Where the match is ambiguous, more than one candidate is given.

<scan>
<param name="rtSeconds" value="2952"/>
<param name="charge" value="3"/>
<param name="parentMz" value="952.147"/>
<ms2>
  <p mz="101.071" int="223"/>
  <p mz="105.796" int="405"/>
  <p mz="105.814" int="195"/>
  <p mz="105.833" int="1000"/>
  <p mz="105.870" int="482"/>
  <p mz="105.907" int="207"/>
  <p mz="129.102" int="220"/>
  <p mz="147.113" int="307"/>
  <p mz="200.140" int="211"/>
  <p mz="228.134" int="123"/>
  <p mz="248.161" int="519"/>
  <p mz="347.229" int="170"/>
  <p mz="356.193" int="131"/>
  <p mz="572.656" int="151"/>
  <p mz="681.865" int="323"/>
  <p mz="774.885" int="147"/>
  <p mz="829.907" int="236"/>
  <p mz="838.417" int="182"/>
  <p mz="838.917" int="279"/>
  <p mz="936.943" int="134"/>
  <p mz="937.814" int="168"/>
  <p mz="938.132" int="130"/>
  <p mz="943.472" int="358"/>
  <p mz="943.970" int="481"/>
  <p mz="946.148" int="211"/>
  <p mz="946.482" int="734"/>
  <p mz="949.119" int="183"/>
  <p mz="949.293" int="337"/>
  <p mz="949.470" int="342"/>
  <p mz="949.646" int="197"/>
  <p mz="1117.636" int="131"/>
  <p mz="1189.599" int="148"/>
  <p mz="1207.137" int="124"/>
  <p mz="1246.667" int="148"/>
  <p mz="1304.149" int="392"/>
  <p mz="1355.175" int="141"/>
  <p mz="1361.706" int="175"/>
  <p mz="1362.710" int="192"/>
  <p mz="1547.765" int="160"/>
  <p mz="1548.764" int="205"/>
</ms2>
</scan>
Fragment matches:
mz,ion
946.482,precursor-NH3+++
248.161,y2
1304.149,b25++
681.865,y13++
147.113,y1
101.071,immonium Q
129.102,y1-H2O
946.148,precursor-H2O+++
Assignment: NEQAGLVGHRDVTDVTGDRGVTVTETK, 0.60
Observed mass: 2853.419 Da

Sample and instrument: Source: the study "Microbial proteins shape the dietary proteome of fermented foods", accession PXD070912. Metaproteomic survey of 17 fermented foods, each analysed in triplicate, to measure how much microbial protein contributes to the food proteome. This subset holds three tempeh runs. The sample: material: tempeh; extract: SDS lysate, S-Trap tryptic peptides. Protease for the digest: trypsin. These are HCD spectra acquired on Orbitrap Exploris 480.